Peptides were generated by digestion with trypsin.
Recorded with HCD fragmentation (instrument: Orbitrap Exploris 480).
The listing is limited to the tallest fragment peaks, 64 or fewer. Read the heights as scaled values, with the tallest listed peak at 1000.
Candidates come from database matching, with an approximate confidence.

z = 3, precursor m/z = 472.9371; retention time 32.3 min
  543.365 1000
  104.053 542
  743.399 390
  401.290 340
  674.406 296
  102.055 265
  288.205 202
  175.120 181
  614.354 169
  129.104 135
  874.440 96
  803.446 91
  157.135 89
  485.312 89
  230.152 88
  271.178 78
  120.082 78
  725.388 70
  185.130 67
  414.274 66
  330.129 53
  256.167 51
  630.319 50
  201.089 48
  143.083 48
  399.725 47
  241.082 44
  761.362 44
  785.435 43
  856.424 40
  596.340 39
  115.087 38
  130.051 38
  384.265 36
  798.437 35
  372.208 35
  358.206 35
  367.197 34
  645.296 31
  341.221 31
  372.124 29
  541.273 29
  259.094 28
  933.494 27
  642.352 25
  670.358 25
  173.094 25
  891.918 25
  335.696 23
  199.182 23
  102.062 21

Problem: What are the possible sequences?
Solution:
1. TKALAEEMAAILR (near certain)

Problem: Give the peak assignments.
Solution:
ion	m/z
y1 +R	175.120
y2 +L	288.205
y3 +I	401.290
y5 +AA	543.365
y6 +M	674.406
y7 +E	803.446
b2 +TK	230.152
b4 +AL	414.274
b5 +A	485.312
b6 +E	614.354
b7 +E	743.399
b8 +M	874.440
y2-NH3	271.178
y3-NH3	384.265
y7-H2O	785.435
b6-H2O	596.340
b7-H2O	725.388
b8-H2O	856.424
internal AA-CO	115.087
internal AA	143.083
internal AL-CO	157.135
internal AE-CO	173.094
internal AL	185.130
internal AE	201.089
internal EE-H2O	241.082
internal ALA	256.167
internal EE	259.094
internal AEE	330.129
E immonium	102.055
M immonium	104.053

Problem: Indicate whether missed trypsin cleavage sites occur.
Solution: 1 in total, after K2.

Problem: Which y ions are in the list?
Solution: y1, y2, y3, y5, y6 and y7.